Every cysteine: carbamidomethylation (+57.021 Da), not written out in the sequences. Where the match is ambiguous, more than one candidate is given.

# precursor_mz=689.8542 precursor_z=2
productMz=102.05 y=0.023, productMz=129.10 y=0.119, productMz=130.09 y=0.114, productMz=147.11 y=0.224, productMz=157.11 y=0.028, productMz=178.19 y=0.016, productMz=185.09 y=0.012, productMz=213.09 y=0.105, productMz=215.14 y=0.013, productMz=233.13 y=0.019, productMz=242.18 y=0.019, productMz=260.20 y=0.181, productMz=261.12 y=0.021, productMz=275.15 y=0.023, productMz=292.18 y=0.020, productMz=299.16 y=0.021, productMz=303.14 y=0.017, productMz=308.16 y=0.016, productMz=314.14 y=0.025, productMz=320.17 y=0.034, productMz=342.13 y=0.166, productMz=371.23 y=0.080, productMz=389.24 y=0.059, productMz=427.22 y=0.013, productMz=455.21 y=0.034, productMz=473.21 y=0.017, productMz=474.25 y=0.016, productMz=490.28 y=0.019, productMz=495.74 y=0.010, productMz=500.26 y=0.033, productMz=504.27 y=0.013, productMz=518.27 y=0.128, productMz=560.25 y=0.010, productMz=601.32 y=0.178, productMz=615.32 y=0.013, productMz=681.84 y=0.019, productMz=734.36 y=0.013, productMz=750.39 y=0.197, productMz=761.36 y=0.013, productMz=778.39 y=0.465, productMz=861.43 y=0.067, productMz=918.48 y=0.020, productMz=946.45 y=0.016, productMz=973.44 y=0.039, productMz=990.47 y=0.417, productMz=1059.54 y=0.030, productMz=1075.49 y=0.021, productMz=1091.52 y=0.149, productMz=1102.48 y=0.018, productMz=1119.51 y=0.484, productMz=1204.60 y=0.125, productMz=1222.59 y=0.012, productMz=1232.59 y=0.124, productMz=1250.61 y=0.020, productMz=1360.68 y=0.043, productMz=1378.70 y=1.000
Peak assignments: 147.11 is y1 +K; 260.20 is y2 +L; 389.24 is y3 +E; 504.27 is y4 +D; 601.32 is y5 +P; 861.43 is y7 +PY; 1059.54 is y9 +PT; 1222.59 is y10 +Y; 320.17 is b2 +RY; 518.27 is b4 +PT; 615.32 is b5 +P; 308.16 is b5++; 778.39 is b6 +Y; 990.47 is b8 +PD; 495.74 is b8++; 1119.51 is b9 +E; 560.25 is b9++; 1232.59 is b10 +L; 129.10 is y1-H2O; 130.09 is y1-NH3; 242.18 is y2-H2O; 371.23 is y3-H2O; 1204.60 is y10-H2O; 303.14 is b2-NH3; 500.26 is b4-H2O; 299.16 is b5-H2O++; 761.36 is b6-NH3; 973.44 is b8-NH3; 1102.48 is b9-NH3; 292.18 is a2; 490.28 is a4; 750.39 is a6; 1091.52 is a9; 1378.70 is precursor; 185.09 is internal-PD-CO; 213.09 is internal-PD; 233.13 is internal-YP-CO; 261.12 is internal-YP; 342.13 is internal-PDE; 455.21 is internal-PDEL; 102.05 is imm(E)
Assignment: RYPTPYPDELK
Estimated confidence: 99%
PTMs: none
Calculated mass: 1377.6929 Da
Error: +0.7 ppm
Intensity explained: 94%
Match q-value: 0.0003
Precursor neutral mass: 1377.694 Da
Order taken from the database: P3-T4

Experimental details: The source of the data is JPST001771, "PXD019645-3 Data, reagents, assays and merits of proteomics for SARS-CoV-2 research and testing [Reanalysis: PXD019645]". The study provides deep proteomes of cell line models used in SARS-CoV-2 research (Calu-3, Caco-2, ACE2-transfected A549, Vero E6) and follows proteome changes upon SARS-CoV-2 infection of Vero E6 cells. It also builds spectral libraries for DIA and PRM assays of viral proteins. Experimental condition: material: cells. Proteolysis: trypsin. Instrument used: Orbitrap Fusion Lumos.